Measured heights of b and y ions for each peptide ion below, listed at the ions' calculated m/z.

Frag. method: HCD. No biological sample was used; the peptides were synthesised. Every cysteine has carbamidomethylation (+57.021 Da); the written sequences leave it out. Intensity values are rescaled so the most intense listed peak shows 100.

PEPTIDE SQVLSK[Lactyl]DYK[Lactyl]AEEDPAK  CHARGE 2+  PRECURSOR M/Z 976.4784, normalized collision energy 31
147.113 7 y1
216.098 100 b2
218.150 1 y2
315.166 58 b3
315.203 36 y3
428.250 8 b4
430.230 6 y4
515.282 4 b5
559.272 7 y5
597.306 2 b9++
619.283 1 y10++
688.315 12 y6
715.398 1 b6
759.352 22 y7
762.857 2 y12++
819.381 1 b13++
819.399 1 y13++
830.425 1 b7
868.933 1 y14++
993.489 8 b8
1122.531 8 y9
1237.558 25 y10
1437.674 7 y11
1524.706 16 y12
1637.791 11 y13
1736.859 1 y14

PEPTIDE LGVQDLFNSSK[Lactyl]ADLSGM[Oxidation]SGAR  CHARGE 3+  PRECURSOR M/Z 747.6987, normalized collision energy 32
171.113 9 b2
175.119 15 y1
246.156 7 y2
269.126 1 y5++
270.181 7 b3
297.637 1 y6++
303.178 11 y3
341.153 5 y7++
390.210 25 y4
397.695 3 y8++
398.240 7 b4
490.727 2 y10++
513.267 21 b5
537.245 8 y5
590.785 1 y11++
594.266 73 y6
626.351 13 b6
631.325 3 b11++
681.298 100 y7
724.357 4 b13++
773.419 15 b7
780.899 2 b14++
794.383 35 y8
808.373 4 y15++
824.415 1 b15++
852.926 2 b16++
887.462 5 b8
909.409 48 y9
974.494 12 b9
980.447 48 y10
986.457 1 y18++
1061.526 14 b10
1180.563 8 y11
1261.642 3 b11
1332.679 1 b12
1447.706 9 b13
1560.790 1 b14

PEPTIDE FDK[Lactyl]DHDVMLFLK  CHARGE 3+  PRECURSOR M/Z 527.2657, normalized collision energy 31
147.113 100 y1
204.136 8 y3++
232.113 18 b3++
260.197 58 y2
263.103 32 b2
358.156 17 b5++
407.265 20 y3
415.669 23 b6++
463.219 10 b3
465.204 11 b7++
501.776 21 y8++
520.349 9 y4
530.724 1 b8++
559.289 15 y9++
587.266 3 b9++
651.390 30 y5
659.347 33 y10++
660.800 2 b10++
715.305 6 b5
716.861 97 y11++
750.458 12 y6
830.332 5 b6
865.485 10 y7
929.400 3 b7
1002.544 5 y8
1060.440 20 b8
1117.571 7 y9
1173.525 32 b9
1317.687 1 y10
1320.593 2 b10

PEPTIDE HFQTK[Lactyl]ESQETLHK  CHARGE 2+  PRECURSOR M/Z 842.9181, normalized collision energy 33
147.113 9 y1
284.172 56 y2
285.135 100 b2
397.256 9 y3
413.193 12 b3
498.303 14 y4
514.241 8 b4
627.346 8 y5
644.794 5 b10++
714.357 19 b5
755.405 9 y6
769.865 13 b12++
774.389 12 y12++
842.437 45 y7
930.432 8 b7
971.479 18 y8
1058.490 8 b8
1171.595 16 y9
1187.533 13 b9
1272.643 38 y10
1288.580 14 b10
1400.702 32 y11
1401.664 41 b11
1547.770 21 y12

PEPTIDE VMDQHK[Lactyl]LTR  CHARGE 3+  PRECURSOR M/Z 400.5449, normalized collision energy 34
175.119 47 y1
231.116 2 b2
276.167 30 y2
295.187 1 y4++
363.716 51 y5++
389.251 52 y3
485.259 14 y7++
550.779 14 y8++
589.367 100 y4
726.426 65 y5
854.484 12 y6
969.511 17 y7

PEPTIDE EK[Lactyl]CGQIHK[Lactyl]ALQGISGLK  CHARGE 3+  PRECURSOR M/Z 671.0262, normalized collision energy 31
147.113 59 y1
159.113 14 y3++
260.197 16 y2
317.218 14 y3
330.166 28 b2
404.250 28 y4
408.253 1 y8++
517.334 3 y5
547.218 6 b4
574.356 29 y6
612.359 58 y11++
668.901 1 y12++
702.414 21 y7
732.930 8 y13++
747.872 4 b12++
761.441 100 y14++
788.361 7 b6
815.499 24 y8
847.930 5 b14++
886.536 32 y9
941.514 5 y16++
1086.652 12 y10
1223.711 9 y11
1336.795 1 y12

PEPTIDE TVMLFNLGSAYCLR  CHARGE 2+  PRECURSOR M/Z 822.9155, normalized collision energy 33
175.119 35 y1
201.123 81 b2
288.203 7 y2
332.164 49 b3
445.248 10 b4
448.234 6 y3
611.297 13 y4
682.334 10 y5
769.366 18 y6
826.388 100 y7
939.472 39 y8
1053.515 61 y9
1200.583 72 y10
1313.667 21 y11
1444.708 23 y12